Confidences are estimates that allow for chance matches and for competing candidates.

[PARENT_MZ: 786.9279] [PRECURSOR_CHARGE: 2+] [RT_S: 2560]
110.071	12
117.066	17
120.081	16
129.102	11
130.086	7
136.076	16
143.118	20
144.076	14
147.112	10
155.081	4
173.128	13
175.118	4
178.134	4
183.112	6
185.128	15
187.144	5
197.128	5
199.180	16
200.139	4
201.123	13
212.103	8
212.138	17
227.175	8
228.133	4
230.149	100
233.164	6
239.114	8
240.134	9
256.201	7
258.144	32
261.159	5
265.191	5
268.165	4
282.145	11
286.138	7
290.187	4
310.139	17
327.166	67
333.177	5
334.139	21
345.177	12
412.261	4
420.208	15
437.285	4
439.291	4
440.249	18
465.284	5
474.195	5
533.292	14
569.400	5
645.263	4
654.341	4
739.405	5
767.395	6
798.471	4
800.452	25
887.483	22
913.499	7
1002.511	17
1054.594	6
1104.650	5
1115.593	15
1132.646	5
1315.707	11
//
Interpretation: [Carbamidomethyl]-SISIIDSPGILSGEK
P(correct): 70%
Close rivals: anything else [30%]
Fragment annotation: a1 = 117.066, y1-H2O = 129.102, y1-NH3 = 130.086, y1 = 147.112, PG internal = 155.081, IS-CO internal = 173.128, IS-H2O internal = 183.112, II-CO internal = 199.180, IS internal = 201.123, II internal = 227.175, a2 = 230.149, b2-H2O = 240.134, b2 = 258.144, PGI internal = 268.165, b3-H2O = 327.166, y3 = 333.177, b3 = 345.177, y4 = 420.208, b4-H2O = 440.249, y5 = 533.292, y8 = 800.452, y9 = 887.483, y10 = 1002.511, y11 = 1115.593, y13 = 1315.707

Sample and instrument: Proteins were subjected to digestion with trypsin. Frag. method: HCD.